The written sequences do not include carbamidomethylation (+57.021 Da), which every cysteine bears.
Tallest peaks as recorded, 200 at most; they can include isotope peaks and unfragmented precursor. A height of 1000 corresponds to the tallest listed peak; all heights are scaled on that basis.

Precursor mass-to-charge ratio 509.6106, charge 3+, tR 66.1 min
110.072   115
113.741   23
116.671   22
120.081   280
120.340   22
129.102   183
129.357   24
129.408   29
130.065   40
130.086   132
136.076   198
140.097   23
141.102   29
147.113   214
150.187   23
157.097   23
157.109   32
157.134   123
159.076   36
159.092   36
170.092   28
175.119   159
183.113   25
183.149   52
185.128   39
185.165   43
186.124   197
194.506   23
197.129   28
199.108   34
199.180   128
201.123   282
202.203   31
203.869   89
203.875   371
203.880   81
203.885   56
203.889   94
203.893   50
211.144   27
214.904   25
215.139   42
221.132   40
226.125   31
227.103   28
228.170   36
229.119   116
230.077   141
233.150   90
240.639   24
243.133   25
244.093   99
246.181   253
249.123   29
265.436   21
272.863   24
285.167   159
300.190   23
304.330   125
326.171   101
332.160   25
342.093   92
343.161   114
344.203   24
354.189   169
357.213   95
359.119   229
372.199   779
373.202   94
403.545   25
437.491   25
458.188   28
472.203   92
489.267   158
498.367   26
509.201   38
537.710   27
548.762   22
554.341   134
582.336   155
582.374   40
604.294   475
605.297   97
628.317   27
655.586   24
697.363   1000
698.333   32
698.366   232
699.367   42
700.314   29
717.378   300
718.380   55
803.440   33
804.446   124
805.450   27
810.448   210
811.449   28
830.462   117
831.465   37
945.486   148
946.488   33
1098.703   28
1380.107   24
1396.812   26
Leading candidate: RQSPIDLIDNEVK
Certainty: 0.99
Chemical formula: C65H111N19O23; Theoretical neutral mass: 1525.8100 Da; Mass error: -0.0 ppm; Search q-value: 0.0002; Neutral mass: 1525.810 Da
Annotated peaks:
| m/z | ion |
|---|---|
| 129.102 | y1-H2O |
| 130.086 | y1-NH3 |
| 147.113 | y1 |
| 183.149 | internal-PI-CO |
| 201.123 | internal-ID-CO |
| 211.144 | internal-PI |
| 226.125 | b4-H2O(2+) |
| 228.170 | y2-H2O |
| 229.119 | internal-ID |
| 230.077 | internal-DN |
| 244.093 | internal-NE |
| 246.181 | y2 |
| 285.167 | b2 |
| 326.171 | internal-PID |
| 343.161 | internal-IDN |
| 344.203 | a3 |
| 354.189 | b3-H2O |
| 357.213 | y3-H2O |
| 359.119 | internal-DNE |
| 372.199 | b3 |
| 373.202 | b3 iso1 |
| 458.188 | internal-DNEV |
| 472.203 | internal-IDNE |
| 489.267 | y4 |
| 554.341 | a5 |
| 582.336 | b5 |
| 604.294 | y5 |
| 605.297 | y5 iso1 |
| 697.363 | b6 |
| 698.366 | b6 iso1 |
| 699.367 | b6 iso2 |
| 717.378 | y6 |
| 718.380 | y6 iso1 |
| 810.448 | b7 |
| 811.449 | b7 iso1 |
| 830.462 | y7 |
| 831.465 | y7 iso1 |
| 945.486 | y8 |
| 946.488 | y8 iso1 |

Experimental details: The sample was digested using trypsin. The spectra were recorded on Q Exactive.